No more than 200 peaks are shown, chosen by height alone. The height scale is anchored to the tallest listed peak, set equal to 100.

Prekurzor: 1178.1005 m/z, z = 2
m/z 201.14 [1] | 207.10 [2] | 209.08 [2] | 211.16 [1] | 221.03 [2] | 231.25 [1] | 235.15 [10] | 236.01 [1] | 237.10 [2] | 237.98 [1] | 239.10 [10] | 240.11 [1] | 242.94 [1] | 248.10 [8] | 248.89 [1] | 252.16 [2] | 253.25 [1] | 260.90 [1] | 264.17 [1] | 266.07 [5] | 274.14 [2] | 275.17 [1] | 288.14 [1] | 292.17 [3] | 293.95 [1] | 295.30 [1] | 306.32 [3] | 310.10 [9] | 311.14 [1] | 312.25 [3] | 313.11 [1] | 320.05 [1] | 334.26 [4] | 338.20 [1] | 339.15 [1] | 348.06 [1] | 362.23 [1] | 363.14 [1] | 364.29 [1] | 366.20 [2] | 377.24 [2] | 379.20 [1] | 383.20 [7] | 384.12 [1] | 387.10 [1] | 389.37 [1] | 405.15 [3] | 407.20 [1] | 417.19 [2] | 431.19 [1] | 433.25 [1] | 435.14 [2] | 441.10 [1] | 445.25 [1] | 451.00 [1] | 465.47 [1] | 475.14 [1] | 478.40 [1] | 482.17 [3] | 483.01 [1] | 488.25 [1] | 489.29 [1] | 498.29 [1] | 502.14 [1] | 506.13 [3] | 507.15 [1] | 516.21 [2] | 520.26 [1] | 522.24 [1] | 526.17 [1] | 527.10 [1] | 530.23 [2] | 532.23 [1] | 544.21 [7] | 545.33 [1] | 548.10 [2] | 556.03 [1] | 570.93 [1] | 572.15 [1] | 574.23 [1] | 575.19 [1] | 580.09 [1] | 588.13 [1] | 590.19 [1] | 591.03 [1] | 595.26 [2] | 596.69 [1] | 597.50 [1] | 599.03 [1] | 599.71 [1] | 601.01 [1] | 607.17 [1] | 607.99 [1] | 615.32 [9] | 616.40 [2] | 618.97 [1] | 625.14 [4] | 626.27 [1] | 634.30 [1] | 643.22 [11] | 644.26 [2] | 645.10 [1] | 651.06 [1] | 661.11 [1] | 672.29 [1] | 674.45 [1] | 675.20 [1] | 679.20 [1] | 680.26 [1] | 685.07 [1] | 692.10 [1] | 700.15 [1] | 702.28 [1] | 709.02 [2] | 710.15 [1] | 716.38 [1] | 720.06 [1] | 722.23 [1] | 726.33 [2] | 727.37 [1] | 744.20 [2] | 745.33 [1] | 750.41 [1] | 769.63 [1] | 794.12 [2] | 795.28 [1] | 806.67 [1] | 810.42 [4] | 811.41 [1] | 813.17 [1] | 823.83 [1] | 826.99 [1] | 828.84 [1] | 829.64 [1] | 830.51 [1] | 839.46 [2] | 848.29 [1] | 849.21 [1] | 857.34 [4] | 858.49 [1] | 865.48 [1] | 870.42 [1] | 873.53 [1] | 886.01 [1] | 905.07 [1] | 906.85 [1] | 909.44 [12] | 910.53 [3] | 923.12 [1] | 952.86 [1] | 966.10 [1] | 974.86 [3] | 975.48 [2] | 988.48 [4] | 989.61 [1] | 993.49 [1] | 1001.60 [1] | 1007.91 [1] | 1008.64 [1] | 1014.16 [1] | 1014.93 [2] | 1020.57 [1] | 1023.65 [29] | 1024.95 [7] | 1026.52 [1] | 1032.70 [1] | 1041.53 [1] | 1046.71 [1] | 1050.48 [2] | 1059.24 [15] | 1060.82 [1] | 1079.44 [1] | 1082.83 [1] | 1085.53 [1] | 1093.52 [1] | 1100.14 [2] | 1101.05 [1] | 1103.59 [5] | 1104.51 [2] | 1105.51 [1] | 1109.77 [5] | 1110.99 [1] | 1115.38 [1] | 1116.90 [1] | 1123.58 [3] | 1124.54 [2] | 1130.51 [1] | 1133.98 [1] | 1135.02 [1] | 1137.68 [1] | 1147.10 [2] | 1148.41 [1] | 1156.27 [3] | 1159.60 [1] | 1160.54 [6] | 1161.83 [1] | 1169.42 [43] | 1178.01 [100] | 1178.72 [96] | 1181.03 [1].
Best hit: HTAPHVTLMDEVDVTNLVAHR, near certain, 99%
PTMs: none
Monoisotopic mass: 2354.1801 Da
Mass error: +2.7 ppm
Explained intensity: 38%
Organism: Bacillus subtilis
Order not fixed by the main ion series: T7-L8, V12-D13, T15-N16, H20-R21
Fragment ions: 211.16 is a2+; 221.03 is b2-H2O+; 239.10 is b2+; 292.17 is b3-H2O+; 310.10 is b3+; 312.25 is y2+; 366.20 is y3-NH3+; 383.20 is y3+; 384.12 is y3+ 13C; 407.20 is b4+; 482.17 is y4+; 483.01 is y4+ 13C; 516.21 is a5+; 526.17 is b5-H2O+; 527.10 is b5-H2O+ 13C; 544.21 is b5+; 545.33 is b5+ 13C; 595.26 is y5+; 615.32 is a6+; 625.14 is b6-H2O+; 626.27 is b6-H2O+ 13C; 643.22 is b6+; 644.26 is b6+ 13C; 726.33 is b7-H2O+; 727.37 is b7-H2O+ 13C; 810.42 is y7+; 811.41 is y7+ 13C; 839.46 is b8-H2O+; 857.34 is b8+; 858.49 is b8+ 13C; 909.44 is y8+; 910.53 is y8+ 13C; 988.48 is b9+; 989.61 is b9+ 13C; 1023.65 is y18++; 1059.24 is y19++; 1085.53 is b10-H2O+; 1103.59 is b10+; 1104.51 is b10+ 13C; 1109.77 is y20++; 1123.58 is y10+; 1124.54 is y10+ 13C; 1169.42 is precursor-H2O++

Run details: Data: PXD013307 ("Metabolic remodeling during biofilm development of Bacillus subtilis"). organism=Bacillus subtilis subsp. subtilis NCIB 3610 = ATCC 6051 = DSM 10. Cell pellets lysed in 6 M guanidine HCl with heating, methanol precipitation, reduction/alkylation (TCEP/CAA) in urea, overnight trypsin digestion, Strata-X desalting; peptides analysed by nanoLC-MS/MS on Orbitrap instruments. Experimental condition: strain: NCIB 3610; material: pellicle biofilm cells; time: 28 h. The enzyme used for digestion was trypsin. Frag. method: HCD. Low-resolution MS/MS; allow 0.5 m/z on fragment masses.